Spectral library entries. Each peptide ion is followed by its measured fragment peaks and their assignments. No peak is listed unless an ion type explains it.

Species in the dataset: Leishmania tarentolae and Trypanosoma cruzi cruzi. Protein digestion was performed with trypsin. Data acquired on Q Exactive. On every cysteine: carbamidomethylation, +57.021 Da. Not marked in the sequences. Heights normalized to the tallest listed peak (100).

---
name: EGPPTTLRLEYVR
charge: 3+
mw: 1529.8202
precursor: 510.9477
mz: [136.076, 169.060, 175.119, 266.114, 437.252, 448.923, 525.306, 575.828, 615.350, 624.357, 672.886, 679.380]
relInt: [5, 6, 23, 6, 5, 9, 17, 27, 15, 100, 11, 7]
ann: ["imm Y", "b2-H2O", "y1", "b3-H2O", "y3", "y11+++", "y8++", "y9++", "y10-H2O++", "y10++", "y11++", "y5"]
Estimated confidence: 99%

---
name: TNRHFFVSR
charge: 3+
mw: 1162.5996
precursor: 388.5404
mz: [110.072, 112.087, 120.081, 158.093, 175.119, 245.124, 262.150, 267.149, 295.145, 361.219, 372.198, 492.226, 508.288, 509.253, 655.354]
relInt: [11, 4, 100, 3, 24, 6, 10, 5, 5, 24, 11, 3, 25, 16, 9]
ann: ["imm H", "imm R-NH3", "imm F", "y1-NH3", "y1", "y2-NH3", "y2", "internal FF-CO", "internal FF", "y3", "b3", "b4-NH3", "y4", "b4", "y5"]
Estimated confidence: 99%